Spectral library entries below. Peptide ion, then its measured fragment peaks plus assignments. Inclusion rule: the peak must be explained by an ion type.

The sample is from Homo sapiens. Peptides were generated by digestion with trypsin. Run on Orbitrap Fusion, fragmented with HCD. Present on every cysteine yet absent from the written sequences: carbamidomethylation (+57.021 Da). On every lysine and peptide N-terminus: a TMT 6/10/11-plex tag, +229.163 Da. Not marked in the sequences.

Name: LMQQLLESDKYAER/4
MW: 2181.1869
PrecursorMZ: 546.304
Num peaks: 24
136.076 12 immonium Y
175.118 48 y1
215.140 7 internal LE-CO
230.170 39 tag ion
243.134 7 internal LE
287.132 4 y2-NH3
315.259 14 a1
343.253 59 b1
375.199 6 y3
446.300 7 a2
448.263 47 y5²⁺
474.294 100 b2
538.258 8 y4
549.291 44 y7²⁺
574.362 10 a3
602.351 69 b3
604.807 22 y8-H2O²⁺
613.813 63 y8²⁺
670.356 80 y9²⁺
702.418 14 a4
713.378 6 b4-NH3
726.899 30 y10²⁺
730.410 55 b4
843.493 7 b5
How sure: confident